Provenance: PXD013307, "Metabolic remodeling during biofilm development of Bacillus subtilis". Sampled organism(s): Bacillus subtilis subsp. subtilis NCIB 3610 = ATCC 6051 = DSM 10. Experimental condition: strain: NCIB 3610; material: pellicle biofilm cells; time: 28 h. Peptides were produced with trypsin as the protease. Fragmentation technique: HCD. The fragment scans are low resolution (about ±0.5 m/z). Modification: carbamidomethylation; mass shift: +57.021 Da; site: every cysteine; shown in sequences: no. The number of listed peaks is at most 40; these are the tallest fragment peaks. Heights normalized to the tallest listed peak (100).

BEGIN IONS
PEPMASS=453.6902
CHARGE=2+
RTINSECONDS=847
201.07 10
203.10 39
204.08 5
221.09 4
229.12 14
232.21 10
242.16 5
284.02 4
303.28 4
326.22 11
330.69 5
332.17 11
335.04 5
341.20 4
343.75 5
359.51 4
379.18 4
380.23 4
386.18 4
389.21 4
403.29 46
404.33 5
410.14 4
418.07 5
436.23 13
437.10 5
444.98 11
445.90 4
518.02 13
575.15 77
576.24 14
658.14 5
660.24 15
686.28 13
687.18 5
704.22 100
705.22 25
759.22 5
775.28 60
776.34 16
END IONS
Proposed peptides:
- MAEGDGNGR, 99%
Elemental formula: C33H55N13O15S
Calculated monoisotopic mass: 905.3661 Da
Precursor mass error: -0.3 ppm
Bond coverage: 6 of 8
Source protein: Arginine biosynthesis bifunctional protein ArgJ (argJ, P36843)
Protein positions: 379-387
Protein's organism: Bacillus subtilis
Neutral mass: 905.366 Da
Labelled peaks:
y7	704.22
y6	575.15
y8	775.28
y4	403.29
b2	203.10
y7 iso1	705.22
y8 iso1	776.34
y6 iso1	576.24
y5	518.02
y7-H2O	686.28
b3	332.17
precursor-H2O^2	444.98
y2	232.21
b7-NH3	658.14
y4 iso1	404.33
b4	389.21
y4-NH3	386.18